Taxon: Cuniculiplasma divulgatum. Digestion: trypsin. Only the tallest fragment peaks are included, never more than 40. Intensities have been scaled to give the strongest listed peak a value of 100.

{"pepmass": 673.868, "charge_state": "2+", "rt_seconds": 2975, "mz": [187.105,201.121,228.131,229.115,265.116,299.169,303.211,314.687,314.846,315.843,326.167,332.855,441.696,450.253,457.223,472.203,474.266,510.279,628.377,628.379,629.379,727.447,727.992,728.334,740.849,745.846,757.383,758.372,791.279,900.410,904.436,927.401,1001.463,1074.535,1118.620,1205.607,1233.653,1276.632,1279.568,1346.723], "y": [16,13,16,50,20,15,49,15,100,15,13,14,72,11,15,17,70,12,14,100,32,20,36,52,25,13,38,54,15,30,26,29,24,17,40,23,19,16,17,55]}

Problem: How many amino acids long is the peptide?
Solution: Residues: 11.

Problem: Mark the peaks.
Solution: y2 +KR (303.211), y5 +PID (628.377), y5(2+) (314.687), y6 +V (727.447), y8(2+) +EY (510.279), y9 +V (1118.620), y10 +D (1233.653), b2 +LD (229.115), b4 +VE (457.223), a2 (201.121), prec (1346.723)

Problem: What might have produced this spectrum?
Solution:
* LDVEYVPIDKR, probability 0.99

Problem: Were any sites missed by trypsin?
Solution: Missed cleavage count: 1; located after K10.

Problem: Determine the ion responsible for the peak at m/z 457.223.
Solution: mz=457.223; ion=b4; description=the first 4 residues (LDVE), charge 1+

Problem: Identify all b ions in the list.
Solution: b2 and b4.